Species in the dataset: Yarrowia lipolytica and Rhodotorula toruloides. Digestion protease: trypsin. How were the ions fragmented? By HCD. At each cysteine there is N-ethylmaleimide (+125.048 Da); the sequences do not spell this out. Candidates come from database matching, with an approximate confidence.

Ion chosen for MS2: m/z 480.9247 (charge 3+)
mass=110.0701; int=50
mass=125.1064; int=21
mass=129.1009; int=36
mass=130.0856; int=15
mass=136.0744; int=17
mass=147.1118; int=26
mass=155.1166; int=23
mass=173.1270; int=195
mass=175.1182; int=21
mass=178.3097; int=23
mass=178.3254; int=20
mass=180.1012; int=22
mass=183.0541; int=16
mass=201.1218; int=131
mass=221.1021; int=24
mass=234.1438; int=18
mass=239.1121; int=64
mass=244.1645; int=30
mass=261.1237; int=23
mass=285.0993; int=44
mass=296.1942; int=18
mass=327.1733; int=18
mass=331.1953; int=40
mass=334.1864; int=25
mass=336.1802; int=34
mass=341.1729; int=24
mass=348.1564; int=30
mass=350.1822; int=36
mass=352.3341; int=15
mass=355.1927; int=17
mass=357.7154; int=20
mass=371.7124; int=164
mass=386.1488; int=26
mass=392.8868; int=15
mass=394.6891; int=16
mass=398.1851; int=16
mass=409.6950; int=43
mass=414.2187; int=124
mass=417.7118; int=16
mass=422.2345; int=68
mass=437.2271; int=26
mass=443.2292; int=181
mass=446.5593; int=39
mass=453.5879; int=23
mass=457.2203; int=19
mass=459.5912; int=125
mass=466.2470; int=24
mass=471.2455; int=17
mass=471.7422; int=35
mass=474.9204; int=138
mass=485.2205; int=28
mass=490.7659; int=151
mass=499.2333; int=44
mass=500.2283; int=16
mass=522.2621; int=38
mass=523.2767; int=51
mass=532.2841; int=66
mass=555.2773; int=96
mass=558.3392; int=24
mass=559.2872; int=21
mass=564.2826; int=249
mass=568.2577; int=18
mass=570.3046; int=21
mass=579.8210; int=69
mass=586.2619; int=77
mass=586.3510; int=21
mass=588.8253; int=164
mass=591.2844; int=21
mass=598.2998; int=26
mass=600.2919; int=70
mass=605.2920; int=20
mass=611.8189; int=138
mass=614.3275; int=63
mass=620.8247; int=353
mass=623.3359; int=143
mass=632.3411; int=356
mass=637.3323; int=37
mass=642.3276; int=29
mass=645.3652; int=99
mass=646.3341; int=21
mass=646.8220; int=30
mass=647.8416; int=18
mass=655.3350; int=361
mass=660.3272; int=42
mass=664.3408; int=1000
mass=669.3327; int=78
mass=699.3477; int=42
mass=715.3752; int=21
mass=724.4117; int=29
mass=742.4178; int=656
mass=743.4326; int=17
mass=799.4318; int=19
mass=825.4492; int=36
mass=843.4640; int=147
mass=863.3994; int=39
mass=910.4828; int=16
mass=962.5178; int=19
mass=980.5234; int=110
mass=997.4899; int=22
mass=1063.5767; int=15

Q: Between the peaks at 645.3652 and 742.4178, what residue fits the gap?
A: Measured gap 97.0526 versus residue mass 97.0528: a match to proline (P).

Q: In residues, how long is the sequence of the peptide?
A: Length: 13 residues.

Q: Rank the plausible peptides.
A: LSIM(+15.99)HTPSARPSK
Estimated probability: 99%
Next best: none close

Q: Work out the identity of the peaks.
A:
y12++ 664.3408
y7 742.4178
y12-H2O++ 655.3350
y12-CH4SO++ 632.3411
y11++ 620.8247
y10++ 564.2826
a2 173.1270
b4-H2O 443.2292
y7++ 371.7124
y11-CH4SO++ 588.8253
y9++ 490.7659
y8 843.4640
prec-H2O+++ 474.9204
y11-H2O++ 611.8189
b2 201.1218
prec-CH4SO+++ 459.5912
y11+++ 414.2187
y9 980.5234
y6 645.3652
y10-H2O++ 555.2773
y8++ 422.2345
y10-CH4SO++ 532.2841
internal HT 239.1121
imm. H 110.0701
internal M(+15.99)H 285.0993
internal IM(+15.99)HT 499.2333
b6 699.3477
y3 331.1953
y1-H2O 129.1009
y8-H2O 825.4492
internal SIM(+15.99) 348.1564
y7-H2O 724.4117
b5 598.2998
internal M(+15.99)HT 386.1488
y1 147.1118
y5 558.3392
internal HT-H2O 221.1021
b6-H2O++ 341.1729
internal IM(+15.99) 261.1237
a5 570.3046
y9-H2O 962.5178
b3-H2O 296.1942
y2 234.1438
internal IM(+15.99)H 398.1851
y1-NH3 130.0856